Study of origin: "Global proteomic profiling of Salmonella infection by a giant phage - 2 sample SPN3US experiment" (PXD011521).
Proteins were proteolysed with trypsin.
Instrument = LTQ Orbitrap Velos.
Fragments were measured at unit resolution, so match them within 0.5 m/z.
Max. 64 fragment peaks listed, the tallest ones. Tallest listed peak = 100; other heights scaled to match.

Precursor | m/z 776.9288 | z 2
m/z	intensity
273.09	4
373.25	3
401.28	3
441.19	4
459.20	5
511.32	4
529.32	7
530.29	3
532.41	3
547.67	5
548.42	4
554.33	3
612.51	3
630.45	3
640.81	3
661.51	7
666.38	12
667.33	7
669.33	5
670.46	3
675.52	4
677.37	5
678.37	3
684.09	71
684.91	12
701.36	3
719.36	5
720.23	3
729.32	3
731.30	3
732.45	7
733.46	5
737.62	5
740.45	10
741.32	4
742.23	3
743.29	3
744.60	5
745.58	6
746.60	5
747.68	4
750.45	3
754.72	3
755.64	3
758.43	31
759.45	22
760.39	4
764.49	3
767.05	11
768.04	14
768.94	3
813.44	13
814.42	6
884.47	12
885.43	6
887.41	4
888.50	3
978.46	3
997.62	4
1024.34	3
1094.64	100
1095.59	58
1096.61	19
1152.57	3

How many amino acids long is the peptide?
Length: 14 residues.

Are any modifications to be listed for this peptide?
Modifications to report: none.

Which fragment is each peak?
y3 401.28, b5-H2O 441.19, b5 459.20, y4-H2O 511.32, y4 529.32, y4 M+1 530.29, y5 666.38, y5 M+1 667.33, b7 669.33, y12²⁺ 684.09, b8 740.45, b8 M+1 741.32, precursor-H2O²⁺ 768.04, y6 813.44, y6 M+1 814.42, y7 884.47, y7 M+1 885.43, b9 887.41, b9 M+1 888.50, y8 997.62, y9 1094.64, y9 M+1 1095.59, b11 1152.57

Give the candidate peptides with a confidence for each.
ADSGKPLAFHQLIR
Conf.: 0.99

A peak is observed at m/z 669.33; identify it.
m/z 669.33 is identified as b7, representing the first 7 residues (ADSGKPL), charge 1+.

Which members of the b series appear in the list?
b5, b7, b8, b9 and b11.